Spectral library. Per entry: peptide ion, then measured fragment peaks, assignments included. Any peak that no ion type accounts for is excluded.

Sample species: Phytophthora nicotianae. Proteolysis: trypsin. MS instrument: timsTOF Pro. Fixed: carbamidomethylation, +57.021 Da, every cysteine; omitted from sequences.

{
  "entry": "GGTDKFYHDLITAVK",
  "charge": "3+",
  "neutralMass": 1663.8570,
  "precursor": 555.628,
  "mzs": [453.7100, 531.3540, 624.3010, 644.4360, 710.3500, 751.3310, 759.4670, 759.8910, 769.3540, 775.9050, 1134.5100, 1206.6370, 1247.5930, 1330.6610, 1348.6580, 1401.6820, 1449.7760, 1664.8680],
  "intensities": [21, 11, 18, 41, 62, 11, 89, 13, 71, 10, 34, 27, 13, 80, 56, 46, 23, 1000],
  "annotation": ["b8^2", "y5", "b11^2", "y6", "b13^2", "b7-H2O", "y7", "b14^2", "b7", "y13^2", "b10", "y10", "b11", "b12-H2O", "b12", "b13-H2O", "y12", "prec"]
}
Confidence: 99%

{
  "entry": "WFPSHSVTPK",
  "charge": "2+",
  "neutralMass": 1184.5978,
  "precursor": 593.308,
  "mzs": [306.1610, 426.2710, 444.2800, 508.2500, 531.3090, 609.3000, 655.3000, 668.3720, 755.4100, 834.4470, 852.4600, 942.4470, 999.5360],
  "intensities": [67, 23, 15, 10, 38, 44, 11, 24, 74, 37, 1000, 24, 117],
  "annotation": ["a2", "y4-H2O", "y4", "int PSHSV", "y5", "int PSHSVT", "b5", "y6", "y7", "y8-H2O", "y8", "b8", "y9"]
}
Confidence: 99%

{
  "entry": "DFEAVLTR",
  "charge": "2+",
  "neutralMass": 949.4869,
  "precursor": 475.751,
  "mzs": [235.1120, 259.1440, 263.1050, 389.2530, 392.1470, 445.1730, 463.1840, 488.3230, 534.2620, 559.3580, 562.2520, 670.3910, 688.4020, 950.4960],
  "intensities": [38, 11, 48, 158, 66, 14, 55, 277, 10, 679, 14, 88, 1000, 32],
  "annotation": ["a2", "y2-NH3", "b2", "y3", "b3", "b4-H2O", "b4", "y4", "a5", "y5", "b5", "y6-H2O", "y6", "prec"]
}
Confidence: 99%

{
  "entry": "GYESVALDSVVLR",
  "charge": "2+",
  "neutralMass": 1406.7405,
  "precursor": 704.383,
  "mzs": [221.0930, 350.1340, 387.2730, 409.1710, 419.1570, 437.1590, 518.2250, 536.2440, 573.3770, 585.3340, 589.2690, 607.2700, 688.4060, 702.3520, 801.4830, 854.4970, 872.5220, 971.5930, 1058.6290, 1187.6630],
  "intensities": [16, 33, 22, 11, 54, 47, 62, 82, 170, 11, 13, 16, 274, 32, 451, 19, 1000, 212, 373, 58],
  "annotation": ["b2", "b3", "y3", "a4", "b4-H2O", "b4", "b5-H2O", "b5", "y5", "y11-H2O^2", "b6-H2O", "b6", "y6", "b7-H2O", "y7", "y8-H2O", "y8", "y9", "y10", "y11"]
}
Confidence: 99%